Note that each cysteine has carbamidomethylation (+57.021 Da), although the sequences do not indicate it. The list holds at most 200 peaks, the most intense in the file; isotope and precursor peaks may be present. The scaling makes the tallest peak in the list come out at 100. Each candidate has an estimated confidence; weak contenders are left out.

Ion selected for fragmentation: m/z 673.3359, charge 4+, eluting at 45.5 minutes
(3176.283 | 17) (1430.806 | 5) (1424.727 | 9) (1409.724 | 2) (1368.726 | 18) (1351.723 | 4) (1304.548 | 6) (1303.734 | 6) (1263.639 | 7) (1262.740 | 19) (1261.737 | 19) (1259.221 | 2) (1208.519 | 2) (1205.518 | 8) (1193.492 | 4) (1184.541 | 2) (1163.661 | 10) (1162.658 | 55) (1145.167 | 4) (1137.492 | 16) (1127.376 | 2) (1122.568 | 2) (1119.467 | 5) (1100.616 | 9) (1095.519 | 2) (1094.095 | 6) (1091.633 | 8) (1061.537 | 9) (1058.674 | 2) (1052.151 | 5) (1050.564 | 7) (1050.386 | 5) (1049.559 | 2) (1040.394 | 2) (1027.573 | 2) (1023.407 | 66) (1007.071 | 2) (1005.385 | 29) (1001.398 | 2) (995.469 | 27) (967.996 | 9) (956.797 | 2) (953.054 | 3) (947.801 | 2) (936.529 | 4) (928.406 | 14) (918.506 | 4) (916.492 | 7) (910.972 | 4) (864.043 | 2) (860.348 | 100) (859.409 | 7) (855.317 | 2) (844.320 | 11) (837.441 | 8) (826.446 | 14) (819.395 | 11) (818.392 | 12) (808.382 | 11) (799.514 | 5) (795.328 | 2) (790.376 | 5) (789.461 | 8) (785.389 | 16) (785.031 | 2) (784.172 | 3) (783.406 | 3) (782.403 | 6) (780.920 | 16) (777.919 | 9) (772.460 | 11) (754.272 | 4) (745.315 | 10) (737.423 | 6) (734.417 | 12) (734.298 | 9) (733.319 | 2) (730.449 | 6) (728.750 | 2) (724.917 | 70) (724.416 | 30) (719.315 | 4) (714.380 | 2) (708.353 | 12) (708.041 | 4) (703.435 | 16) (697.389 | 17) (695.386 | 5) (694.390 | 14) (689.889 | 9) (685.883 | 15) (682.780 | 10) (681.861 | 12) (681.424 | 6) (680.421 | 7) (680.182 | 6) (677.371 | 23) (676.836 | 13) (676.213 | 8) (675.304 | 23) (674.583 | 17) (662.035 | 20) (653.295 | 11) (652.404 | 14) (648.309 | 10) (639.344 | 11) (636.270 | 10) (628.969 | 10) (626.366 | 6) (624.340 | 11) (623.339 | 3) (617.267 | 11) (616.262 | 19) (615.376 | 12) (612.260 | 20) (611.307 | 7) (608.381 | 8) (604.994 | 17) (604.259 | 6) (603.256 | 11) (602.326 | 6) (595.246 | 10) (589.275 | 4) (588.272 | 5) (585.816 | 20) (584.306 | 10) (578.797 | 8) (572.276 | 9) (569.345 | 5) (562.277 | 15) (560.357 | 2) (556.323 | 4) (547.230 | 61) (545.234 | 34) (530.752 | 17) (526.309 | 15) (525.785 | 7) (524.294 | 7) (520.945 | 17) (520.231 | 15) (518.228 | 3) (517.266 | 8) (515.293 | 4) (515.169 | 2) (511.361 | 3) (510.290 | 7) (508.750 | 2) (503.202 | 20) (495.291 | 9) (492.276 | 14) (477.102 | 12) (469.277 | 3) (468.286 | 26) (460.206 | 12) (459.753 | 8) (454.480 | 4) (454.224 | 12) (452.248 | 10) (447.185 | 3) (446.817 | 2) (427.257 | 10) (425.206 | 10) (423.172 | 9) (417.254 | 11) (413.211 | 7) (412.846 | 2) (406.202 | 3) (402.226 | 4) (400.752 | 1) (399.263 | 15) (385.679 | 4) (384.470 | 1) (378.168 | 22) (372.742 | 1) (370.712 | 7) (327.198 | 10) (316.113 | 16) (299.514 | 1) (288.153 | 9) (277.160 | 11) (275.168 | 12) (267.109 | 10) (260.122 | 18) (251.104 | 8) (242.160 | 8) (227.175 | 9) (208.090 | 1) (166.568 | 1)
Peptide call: unknown
Neutral mass: 2689.314 Da

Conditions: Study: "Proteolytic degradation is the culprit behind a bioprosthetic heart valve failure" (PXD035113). Sample source (organism): Homo sapiens. Cleavage enzyme: trypsin. The instrument was maXis.